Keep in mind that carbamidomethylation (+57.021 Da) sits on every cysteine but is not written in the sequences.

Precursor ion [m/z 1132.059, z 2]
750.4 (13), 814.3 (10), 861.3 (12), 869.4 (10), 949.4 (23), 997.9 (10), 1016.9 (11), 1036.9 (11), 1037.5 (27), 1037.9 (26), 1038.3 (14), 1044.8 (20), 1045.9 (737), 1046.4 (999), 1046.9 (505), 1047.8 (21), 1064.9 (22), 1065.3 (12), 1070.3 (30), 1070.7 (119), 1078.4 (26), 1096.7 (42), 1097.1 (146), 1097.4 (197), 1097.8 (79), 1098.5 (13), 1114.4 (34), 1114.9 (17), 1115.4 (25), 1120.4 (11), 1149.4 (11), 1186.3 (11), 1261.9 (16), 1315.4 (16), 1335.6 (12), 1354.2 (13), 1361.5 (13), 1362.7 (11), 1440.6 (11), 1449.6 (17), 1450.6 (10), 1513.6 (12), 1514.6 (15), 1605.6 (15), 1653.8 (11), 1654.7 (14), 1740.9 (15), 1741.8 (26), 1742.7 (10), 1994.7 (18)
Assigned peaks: 949.4 is y(9)+; 1078.4 is y(10)+ +E; 1046.4 is y(20)++; 1114.4 is b(11)+; 1097.4 is b(11)-NH3+
Assignment: TAPPGVSGFNWAEAQSAFLQGK
Probability correct: 90%
PTMs: none
Residues whose order the peaks leave open: T1-A2, P3-W11, A14-K22

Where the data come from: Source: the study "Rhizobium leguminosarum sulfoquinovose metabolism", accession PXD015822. The sample derives from Rhizobium cf. leguminosarum. Recorded for this sample: material: whole cell lysate; treatment: sulfoquinovose. enzyme=trypsin. Run on LTQ Orbitrap Elite, fragmented with CID. Fragment m/z values are accurate only to about 0.5.